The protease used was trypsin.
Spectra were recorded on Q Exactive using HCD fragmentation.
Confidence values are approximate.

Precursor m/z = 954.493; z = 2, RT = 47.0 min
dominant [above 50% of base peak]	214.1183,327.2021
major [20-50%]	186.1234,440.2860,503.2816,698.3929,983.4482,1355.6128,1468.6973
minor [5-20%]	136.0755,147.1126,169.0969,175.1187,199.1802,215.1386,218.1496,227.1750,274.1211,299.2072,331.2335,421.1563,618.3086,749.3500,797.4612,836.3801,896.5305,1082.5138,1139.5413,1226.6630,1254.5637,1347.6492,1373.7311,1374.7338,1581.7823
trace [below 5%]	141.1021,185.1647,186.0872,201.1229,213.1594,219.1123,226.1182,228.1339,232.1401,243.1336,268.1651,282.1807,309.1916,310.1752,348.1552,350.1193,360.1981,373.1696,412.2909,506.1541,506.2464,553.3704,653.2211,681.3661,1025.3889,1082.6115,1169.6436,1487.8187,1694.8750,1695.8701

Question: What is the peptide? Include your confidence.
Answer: NVLIITDGVFSMDGDIAK - 0.99

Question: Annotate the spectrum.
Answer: 147.1126 y(1), 185.1647 internal VL-CO, 186.1234 a(2), 199.1802 internal LI-CO, 201.1229 y(2)-NH3, 213.1594 internal VL, 214.1183 b(2), 215.1386 internal IT, 218.1496 y(2), 227.1750 internal LI, 299.2072 a(3), 309.1916 b(3)-H2O, 310.1752 b(3)-NH3, 327.2021 b(3), 331.2335 y(3), 373.1696 internal TDGV, 412.2909 a(4), 440.2860 b(4), 503.2816 y(5), 553.3704 b(5), 618.3086 y(6), 749.3500 y(7), 836.3801 y(8), 983.4482 y(9), 1082.5138 y(10), 1139.5413 y(11), 1254.5637 y(12), 1355.6128 y(13), 1468.6973 y(14), 1581.7823 y(15), 1694.8750 y(16), 1695.8701 y(16) 13C